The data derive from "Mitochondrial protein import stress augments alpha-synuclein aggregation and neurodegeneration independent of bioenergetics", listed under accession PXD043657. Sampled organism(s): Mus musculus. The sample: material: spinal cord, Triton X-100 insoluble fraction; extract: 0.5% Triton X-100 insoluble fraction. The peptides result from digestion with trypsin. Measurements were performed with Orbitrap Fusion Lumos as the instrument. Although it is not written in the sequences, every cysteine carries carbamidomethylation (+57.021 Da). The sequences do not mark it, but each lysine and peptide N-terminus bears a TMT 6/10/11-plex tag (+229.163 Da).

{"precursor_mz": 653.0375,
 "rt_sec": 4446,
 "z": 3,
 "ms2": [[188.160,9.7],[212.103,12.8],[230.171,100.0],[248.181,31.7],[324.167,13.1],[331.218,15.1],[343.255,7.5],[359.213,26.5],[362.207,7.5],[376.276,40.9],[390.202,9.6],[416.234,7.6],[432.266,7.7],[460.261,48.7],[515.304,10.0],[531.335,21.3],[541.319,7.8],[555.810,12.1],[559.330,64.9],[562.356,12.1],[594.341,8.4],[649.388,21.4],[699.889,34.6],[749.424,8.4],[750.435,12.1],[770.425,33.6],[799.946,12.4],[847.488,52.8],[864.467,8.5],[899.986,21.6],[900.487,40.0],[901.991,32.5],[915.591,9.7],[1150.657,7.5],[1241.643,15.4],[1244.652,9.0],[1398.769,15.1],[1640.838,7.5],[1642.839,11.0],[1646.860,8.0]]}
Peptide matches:
1) ETVPNPSRPTSWK: 0.99
Modified residues: only the fixed ones; Error: +3.7 ppm; Backbone bonds with an ion: 9 of 12; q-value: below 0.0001; From protein: SAFB-like transcription modulator (Sltm, Q8CH25); Taxon: Mus musculus
What each peak is: {"212.103": "int. PN", "230.171": "intact tag", "331.218": "a1+", "359.213": "b1+", "376.276": "y1+", "432.266": "a2+", "460.261": "b2+", "531.335": "a3+", "541.319": "b3-H2O+", "555.810": "b8++", "559.330": "b3+", "562.356": "y2+", "594.341": "y8++", "649.388": "y3+", "699.889": "y10++", "749.424": "y11++", "750.435": "y4+", "770.425": "b5+", "799.946": "y12++", "847.488": "y5+", "1398.769": "y10+"}